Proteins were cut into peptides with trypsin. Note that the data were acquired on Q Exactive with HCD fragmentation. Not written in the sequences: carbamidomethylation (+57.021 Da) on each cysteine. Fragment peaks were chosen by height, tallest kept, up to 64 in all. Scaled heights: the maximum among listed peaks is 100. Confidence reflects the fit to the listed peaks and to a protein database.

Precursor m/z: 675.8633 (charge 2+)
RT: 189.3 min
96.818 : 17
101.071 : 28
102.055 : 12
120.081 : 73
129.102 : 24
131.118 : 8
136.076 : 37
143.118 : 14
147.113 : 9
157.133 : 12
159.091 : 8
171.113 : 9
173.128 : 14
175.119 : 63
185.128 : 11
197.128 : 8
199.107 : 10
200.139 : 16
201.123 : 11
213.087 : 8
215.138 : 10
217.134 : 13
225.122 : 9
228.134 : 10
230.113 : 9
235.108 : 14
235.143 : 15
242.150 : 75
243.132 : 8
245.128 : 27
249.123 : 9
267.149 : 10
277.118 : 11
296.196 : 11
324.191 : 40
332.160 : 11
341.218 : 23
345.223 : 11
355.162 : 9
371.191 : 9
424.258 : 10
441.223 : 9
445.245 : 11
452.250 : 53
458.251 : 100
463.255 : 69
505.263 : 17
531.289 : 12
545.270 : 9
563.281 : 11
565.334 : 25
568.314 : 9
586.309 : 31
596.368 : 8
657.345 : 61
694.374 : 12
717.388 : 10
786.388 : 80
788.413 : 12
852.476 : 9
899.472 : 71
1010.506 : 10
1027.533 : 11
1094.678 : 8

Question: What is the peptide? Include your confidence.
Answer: [Gln->pyro-Glu]-QVLQLEAQPWR
Match probability: 0.99

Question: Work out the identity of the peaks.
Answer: y3+ at 458.251 | y6+ at 786.388 | int LQ at 242.150 | y7+ at 899.472 | y1+ at 175.119 | y5+ at 657.345 | b4+ at 452.250 | b3+ at 324.191 | y4+ at 586.309 | Imm-Q at 101.071 | b5+ at 565.334 | int VLQ at 341.218 | y8-H2O++ at 505.263 | Imm-E at 102.055 | b6+ at 694.374 | y8+ at 1027.533 | a3+ at 296.196 | y8-NH3+ at 1010.506 | int LE-CO at 215.138 | a4+ at 424.258 | y3-NH3+ at 441.223 | int QLE at 371.191 | int LE-H2O at 225.122 | int LE at 243.132 | Imm-W at 159.091

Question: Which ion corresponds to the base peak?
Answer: The ion observed at m/z 458.251 is y3+. It represents the last 3 residues (PWR), charge 1+.

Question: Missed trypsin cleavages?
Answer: No.

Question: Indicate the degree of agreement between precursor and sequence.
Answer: Compared with the calculated m/z (675.8619), the error amounts to +2.1 ppm.